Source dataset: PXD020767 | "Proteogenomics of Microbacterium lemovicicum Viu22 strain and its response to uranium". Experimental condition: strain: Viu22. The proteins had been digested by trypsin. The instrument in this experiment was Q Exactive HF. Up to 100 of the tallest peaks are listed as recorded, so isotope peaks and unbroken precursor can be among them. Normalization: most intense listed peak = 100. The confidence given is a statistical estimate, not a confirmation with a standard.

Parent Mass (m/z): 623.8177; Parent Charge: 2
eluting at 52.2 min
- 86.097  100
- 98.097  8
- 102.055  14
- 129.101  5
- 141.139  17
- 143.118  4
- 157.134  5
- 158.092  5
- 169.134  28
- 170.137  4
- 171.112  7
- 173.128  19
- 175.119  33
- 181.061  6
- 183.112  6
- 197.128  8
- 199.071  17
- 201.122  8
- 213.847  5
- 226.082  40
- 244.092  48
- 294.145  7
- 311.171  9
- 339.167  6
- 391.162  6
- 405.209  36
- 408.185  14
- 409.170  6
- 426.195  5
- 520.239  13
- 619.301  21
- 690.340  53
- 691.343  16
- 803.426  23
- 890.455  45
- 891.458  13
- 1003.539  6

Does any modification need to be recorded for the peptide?
None.

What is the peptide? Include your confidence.
* ENLSIAVDTER (very high, 98%)

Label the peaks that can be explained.
m/z 86.097: immonium L/I
m/z 690.340: y6+
m/z 244.092: b2+
m/z 890.455: y8+
m/z 226.082: b2-H2O+
m/z 405.209: y3+
m/z 175.119: y1+
m/z 803.426: y7+
m/z 619.301: y5+
m/z 173.128: LS-CO internal
m/z 691.343: y6+ 13C
m/z 102.055: a1+
m/z 520.239: y4+
m/z 891.458: y8+ 13C
m/z 201.122: LS internal
m/z 171.112: AV internal
m/z 339.167: b3-H2O+
m/z 183.112: LS-H2O internal
m/z 1003.539: y9+
m/z 158.092: y1-NH3+
m/z 426.195: b4-H2O+
m/z 143.118: AV-CO internal

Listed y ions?
y1, y3, y4, y5, y6, y7, y8 and y9.